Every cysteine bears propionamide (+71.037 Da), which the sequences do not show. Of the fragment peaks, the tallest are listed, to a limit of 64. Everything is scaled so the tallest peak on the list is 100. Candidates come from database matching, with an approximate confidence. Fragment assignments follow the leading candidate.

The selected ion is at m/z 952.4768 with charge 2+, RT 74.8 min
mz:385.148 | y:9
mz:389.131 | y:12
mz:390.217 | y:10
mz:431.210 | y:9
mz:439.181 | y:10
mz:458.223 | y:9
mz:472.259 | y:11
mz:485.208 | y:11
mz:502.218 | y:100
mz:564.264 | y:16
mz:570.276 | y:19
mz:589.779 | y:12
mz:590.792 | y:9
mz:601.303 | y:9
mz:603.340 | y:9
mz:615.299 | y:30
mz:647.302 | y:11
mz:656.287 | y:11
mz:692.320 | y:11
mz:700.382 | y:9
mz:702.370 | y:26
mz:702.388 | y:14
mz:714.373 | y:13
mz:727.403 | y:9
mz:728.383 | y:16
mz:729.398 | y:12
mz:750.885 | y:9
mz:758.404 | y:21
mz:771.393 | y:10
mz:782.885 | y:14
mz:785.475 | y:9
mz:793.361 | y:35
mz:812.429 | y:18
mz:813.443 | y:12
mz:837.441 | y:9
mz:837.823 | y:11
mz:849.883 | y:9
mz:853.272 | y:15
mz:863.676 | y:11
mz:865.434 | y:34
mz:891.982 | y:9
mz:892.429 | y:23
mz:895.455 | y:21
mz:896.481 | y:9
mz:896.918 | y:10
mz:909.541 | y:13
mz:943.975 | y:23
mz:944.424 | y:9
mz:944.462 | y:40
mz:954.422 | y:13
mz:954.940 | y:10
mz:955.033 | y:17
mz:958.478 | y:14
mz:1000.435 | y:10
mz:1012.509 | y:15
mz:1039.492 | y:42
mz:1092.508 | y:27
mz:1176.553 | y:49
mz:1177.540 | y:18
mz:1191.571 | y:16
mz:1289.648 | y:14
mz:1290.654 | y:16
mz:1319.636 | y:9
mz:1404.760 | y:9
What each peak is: 390.217 is y3; 564.264 is y4; 692.320 is y5; 793.361 is y6; 892.429 is y7; 1039.492 is y8; 1176.553 is y9; 1289.648 is y10; 758.404 is y12++; 389.131 is b4; 502.218 is b5; 615.299 is b6; 728.383 is b7; 865.434 is b8; 1012.509 is b9; 837.441 is a8; 943.975 is prec-NH3++; 1290.654 is y10 iso1
Proposed sequence: DGSELILHFVTQCNTR
Probability: 99%
PTMs: only the fixed ones; Theoretical neutral mass: 1902.9258 Da; Share of listed intensity explained: 45%; Cleavages seen: 10 of 15; Source protein: Ubiquinone biosynthesis protein COQ9, mitochondrial (COQ9, O75208); Protein's organism: Homo sapiens; Neutral mass: 1902.939 Da; Residues the ladder does not order: D1-E4, N14-R16

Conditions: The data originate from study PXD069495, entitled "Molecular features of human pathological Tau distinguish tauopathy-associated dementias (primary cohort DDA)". Source organism: Homo sapiens. Conditions of this sample: material: cerebral cortex; clinical group: chronic traumatic encephalopathy; extract: sarkosyl-insoluble fraction. Protein cleavage by trypsin. Source instrument: timsTOF Pro.